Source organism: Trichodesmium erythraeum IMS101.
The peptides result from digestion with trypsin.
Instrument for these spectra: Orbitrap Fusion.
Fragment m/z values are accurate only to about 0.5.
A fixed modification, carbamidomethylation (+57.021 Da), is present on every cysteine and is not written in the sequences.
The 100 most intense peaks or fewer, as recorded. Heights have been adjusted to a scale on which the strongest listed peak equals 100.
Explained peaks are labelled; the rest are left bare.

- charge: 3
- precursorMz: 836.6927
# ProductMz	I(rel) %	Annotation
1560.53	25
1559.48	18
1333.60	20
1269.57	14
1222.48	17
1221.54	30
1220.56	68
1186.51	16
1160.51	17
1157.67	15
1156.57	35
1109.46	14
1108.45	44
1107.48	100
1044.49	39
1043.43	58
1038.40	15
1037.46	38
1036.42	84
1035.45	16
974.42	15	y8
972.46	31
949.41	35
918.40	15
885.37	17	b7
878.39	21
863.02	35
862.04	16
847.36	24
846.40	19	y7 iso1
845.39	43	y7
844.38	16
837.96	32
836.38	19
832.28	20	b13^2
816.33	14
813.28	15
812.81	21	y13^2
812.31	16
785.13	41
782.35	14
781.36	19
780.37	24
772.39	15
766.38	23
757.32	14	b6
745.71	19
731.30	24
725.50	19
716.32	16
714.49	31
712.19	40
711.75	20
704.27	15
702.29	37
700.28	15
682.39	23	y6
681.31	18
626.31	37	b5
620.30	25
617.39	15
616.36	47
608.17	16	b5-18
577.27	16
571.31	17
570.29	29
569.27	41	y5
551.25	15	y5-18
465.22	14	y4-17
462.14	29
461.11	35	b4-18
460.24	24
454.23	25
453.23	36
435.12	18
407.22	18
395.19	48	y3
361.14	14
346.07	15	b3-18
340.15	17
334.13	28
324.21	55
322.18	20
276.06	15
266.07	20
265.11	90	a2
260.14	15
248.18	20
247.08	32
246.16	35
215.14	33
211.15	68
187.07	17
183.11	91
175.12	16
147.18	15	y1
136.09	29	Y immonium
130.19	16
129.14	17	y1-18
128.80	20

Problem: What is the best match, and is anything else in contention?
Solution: EYADFMKPEEM[Oxidation]M[Oxidation]EYLSSFTK 90% / EYADFM[Oxidation]KPEEM[Oxidation]MEYLSSFTK 5%
Same sequence; the site is what is uncertain.

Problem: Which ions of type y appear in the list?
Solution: y1, y3, y5, y6, y7, y8 and y13.

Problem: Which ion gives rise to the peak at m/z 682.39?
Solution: The ion observed at m/z 682.39 is y6. It represents the last 6 residues (LSSFTK), charge 1+.

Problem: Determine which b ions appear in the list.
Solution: b5, b6, b7 and b13.

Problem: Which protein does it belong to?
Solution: 4-hydroxybenzoate brominase (decarboxylating) (Tery_3826, Q10Y04), residues 70 to 89.